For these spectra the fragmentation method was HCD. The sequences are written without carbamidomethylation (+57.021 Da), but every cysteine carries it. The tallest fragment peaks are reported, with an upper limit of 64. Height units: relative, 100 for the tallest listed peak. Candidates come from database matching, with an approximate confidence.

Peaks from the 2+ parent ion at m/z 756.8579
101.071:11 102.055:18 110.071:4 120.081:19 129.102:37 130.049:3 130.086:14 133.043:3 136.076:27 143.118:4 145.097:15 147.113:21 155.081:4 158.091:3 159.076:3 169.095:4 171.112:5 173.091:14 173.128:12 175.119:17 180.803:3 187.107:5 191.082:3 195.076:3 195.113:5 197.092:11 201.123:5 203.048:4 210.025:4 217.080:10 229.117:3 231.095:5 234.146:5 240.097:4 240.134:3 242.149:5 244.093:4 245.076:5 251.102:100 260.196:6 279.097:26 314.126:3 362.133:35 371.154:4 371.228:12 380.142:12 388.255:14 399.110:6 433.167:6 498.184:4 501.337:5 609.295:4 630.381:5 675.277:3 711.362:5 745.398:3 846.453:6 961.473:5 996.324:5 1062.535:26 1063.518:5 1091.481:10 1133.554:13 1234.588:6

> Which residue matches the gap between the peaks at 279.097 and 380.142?
Difference 101.045, in line with threonine (T) (residue mass 101.048).

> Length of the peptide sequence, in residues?
A total of 13 residues.

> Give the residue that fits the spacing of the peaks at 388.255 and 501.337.
They sit 113.082 apart, and that matches leucine or isoleucine (L/I) (residue mass 113.084).

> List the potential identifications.
DYTATDTDELQLK, 0.99

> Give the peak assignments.
a2 at 251.10, y1-18 at 129.10, b3-18 at 362.13, Y immonium at 136.08, b2 at 279.10, y9 at 1062.54, y1 at 147.11, E immonium at 102.06, internal-TA-28 at 145.10, y1-17 at 130.09, internal-TA at 173.09, y3 at 388.26, y10 at 1133.55, y3-17 at 371.23, b3 at 380.14, Q immonium at 101.07, internal-TD at 217.08, y7 at 846.45, b4-18 at 433.17, y2 at 260.20, internal-LQ at 242.15, y8 at 961.47, y5 at 630.38, internal-DE at 245.08, y4 at 501.34, internal-TA-18 at 155.08, y11-17^2+ at 609.30, y6 at 745.40

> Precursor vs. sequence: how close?
The calculated m/z is 756.8568, so the error is +1.4 ppm.

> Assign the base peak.
m/z 251.102 = a2; the first 2 residues (DY), charge 1+, minus CO.